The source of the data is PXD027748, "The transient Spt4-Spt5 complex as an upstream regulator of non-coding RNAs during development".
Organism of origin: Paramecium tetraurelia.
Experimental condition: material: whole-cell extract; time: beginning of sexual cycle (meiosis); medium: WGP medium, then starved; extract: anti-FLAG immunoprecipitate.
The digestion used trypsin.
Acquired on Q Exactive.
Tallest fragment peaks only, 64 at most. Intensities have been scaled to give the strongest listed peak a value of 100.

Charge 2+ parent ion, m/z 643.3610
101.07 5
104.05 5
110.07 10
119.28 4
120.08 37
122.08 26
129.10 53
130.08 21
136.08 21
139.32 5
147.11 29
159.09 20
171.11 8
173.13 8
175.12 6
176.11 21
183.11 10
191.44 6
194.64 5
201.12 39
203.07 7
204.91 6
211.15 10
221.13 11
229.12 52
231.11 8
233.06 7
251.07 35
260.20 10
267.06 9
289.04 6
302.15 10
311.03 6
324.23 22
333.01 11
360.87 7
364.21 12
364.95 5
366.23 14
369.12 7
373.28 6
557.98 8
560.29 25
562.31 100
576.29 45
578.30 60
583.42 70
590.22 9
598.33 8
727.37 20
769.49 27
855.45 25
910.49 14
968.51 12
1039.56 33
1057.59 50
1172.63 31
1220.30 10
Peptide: IDSSNWPLLLK
Conf.: near certain
PTMs: none; Chemical formula: C60H96N14O17; Calculated mass: 1284.7078 Da; Matched intensity: 43%; Bonds covered: 7 of 10; Precursor neutral mass: 1284.707 Da
What each peak is:
y1: 147.11
y2: 260.20
y3: 373.28
y5: 583.42
y6: 769.49
y9: 1057.59
y10: 1172.63
b2: 229.12
y1-H2O: 129.10
y1-NH3: 130.08
y10-NH3^2: 578.30
a2: 201.12
internal PLL: 324.23
imm W: 159.09